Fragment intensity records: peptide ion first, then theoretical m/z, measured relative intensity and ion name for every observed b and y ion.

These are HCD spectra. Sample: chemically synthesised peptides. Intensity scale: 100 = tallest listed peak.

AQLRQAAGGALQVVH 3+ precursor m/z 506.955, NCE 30
ion 156.0768: 100 "y1"
ion 200.1030: 55 "b2"
ion 235.1477: 27 "b4++"
ion 241.6397: 4 "y4++"
ion 255.1452: 61 "y2"
ion 298.1818: 27 "y5++"
ion 299.1770: 28 "b5++"
ion 313.1870: 11 "b3"
ion 333.7003: 6 "y6++"
ion 334.6956: 39 "b6++"
ion 354.2136: 55 "y3"
ion 362.2110: 6 "y7++"
ion 370.2141: 16 "b7++"
ion 390.7218: 6 "y8++"
ion 398.7249: 10 "b8++"
ion 427.2356: 40 "b9++"
ion 462.7541: 11 "b10++"
ion 469.2881: 26 "b4"
ion 482.2722: 70 "y4"
ion 583.3254: 6 "b12++"
ion 595.3562: 66 "y5"
ion 597.3467: 40 "b5"
ion 603.8387: 18 "y12++"
ion 660.3807: 92 "y13++"
ion 666.3933: 14 "y6"
ion 668.3839: 91 "b6"
ion 723.4148: 24 "y7"
ion 724.4100: 17 "y14++"
ion 739.4210: 43 "b7"
ion 780.4363: 80 "y8"
ion 796.4424: 28 "b8"
ion 851.4734: 14 "y9"
ion 853.4639: 40 "b9"
ion 924.5010: 51 "b10"

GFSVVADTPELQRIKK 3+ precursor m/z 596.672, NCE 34
ion 147.1128: 28 "y1"
ion 205.0972: 49 "b2"
ion 275.2078: 14 "y2"
ion 292.1292: 44 "b3"
ion 388.2918: 3 "y3"
ion 391.1976: 8 "b4"
ion 457.7927: 2 "y7++"
ion 506.3191: 67 "y8++"
ion 544.3929: 10 "y4"
ion 556.8430: 73 "y9++"
ion 614.3564: 31 "y10++"
ion 649.8750: 82 "y11++"
ion 672.4515: 12 "y5"
ion 699.4092: 100 "y12++"
ion 748.9434: 18 "y13++"
ion 792.4594: 42 "y14++"
ion 914.5782: 9 "y7"
ion 1011.6309: 75 "y8"
ion 1112.6786: 16 "y9"
ion 1227.7056: 16 "y10"
ion 1298.7427: 15 "y11"
ion 1397.8110: 4 "y12"

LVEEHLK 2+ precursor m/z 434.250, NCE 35
ion 147.1128: 10 "y1"
ion 213.1598: 22 "b2"
ion 260.1969: 14 "y2"
ion 377.7083: 6 "y6++"
ion 397.2558: 33 "y3"
ion 526.2984: 19 "y4"
ion 608.3038: 18 "b5"
ion 655.3409: 100 "y5"
ion 754.4094: 56 "y6"